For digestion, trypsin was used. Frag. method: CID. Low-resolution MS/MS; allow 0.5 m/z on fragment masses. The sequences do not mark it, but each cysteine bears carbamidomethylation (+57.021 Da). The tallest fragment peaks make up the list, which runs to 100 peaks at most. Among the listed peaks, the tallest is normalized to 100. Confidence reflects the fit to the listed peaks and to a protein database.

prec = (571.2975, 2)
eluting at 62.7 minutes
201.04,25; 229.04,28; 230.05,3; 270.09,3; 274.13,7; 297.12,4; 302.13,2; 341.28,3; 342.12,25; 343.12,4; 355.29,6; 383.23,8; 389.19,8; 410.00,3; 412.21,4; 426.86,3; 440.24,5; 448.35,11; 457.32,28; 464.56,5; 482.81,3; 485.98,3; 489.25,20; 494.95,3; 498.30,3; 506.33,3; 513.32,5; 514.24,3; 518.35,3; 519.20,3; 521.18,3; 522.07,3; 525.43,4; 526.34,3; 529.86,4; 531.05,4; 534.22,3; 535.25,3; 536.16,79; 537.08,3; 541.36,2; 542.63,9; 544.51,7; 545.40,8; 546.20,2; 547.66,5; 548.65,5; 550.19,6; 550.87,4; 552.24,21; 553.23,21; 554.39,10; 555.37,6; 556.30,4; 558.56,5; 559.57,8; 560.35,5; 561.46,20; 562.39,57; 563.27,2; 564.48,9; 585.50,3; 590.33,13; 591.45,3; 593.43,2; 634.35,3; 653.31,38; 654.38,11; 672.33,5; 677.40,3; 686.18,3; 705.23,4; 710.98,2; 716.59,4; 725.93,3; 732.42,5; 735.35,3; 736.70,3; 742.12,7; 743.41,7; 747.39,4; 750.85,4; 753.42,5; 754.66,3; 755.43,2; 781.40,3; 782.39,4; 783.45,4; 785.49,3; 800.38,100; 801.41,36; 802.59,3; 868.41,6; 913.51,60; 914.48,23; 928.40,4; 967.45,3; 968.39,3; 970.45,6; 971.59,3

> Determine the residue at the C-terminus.
Arginine, symbol R.

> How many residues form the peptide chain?
A total of 9 residues.

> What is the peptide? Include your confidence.
DIIFTYDVR (confident)

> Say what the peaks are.
m/z 800.38: y6
m/z 913.51: y7
m/z 562.39: parent-H2O(2+)
m/z 653.31: y5
m/z 801.41: y6 13C
m/z 457.32: y7(2+)
m/z 229.04: b2
m/z 201.04: a2
m/z 342.12: b3
m/z 914.48: y7 13C
m/z 552.24: y4
m/z 489.25: b4
m/z 590.33: b5
m/z 654.38: y5 13C
m/z 448.35: y7-H2O(2+)
m/z 389.19: y3
m/z 274.13: y2
m/z 868.41: b7
m/z 753.42: b6
m/z 782.39: y6-H2O
m/z 735.35: b6-H2O
m/z 534.22: y4-H2O
m/z 535.25: y4-NH3
m/z 967.45: b8
m/z 591.45: b5 13C

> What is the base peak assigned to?
m/z: 800.38 | Ion: y6 | Description: the last 6 residues (FTYDVR), charge 1+

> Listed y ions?
y2, y3, y4, y5, y6 and y7.

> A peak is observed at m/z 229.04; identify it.
m/z 229.04 is labelled b2, which refers to the first 2 residues (DI), charge 1+.

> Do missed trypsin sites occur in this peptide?
It has none.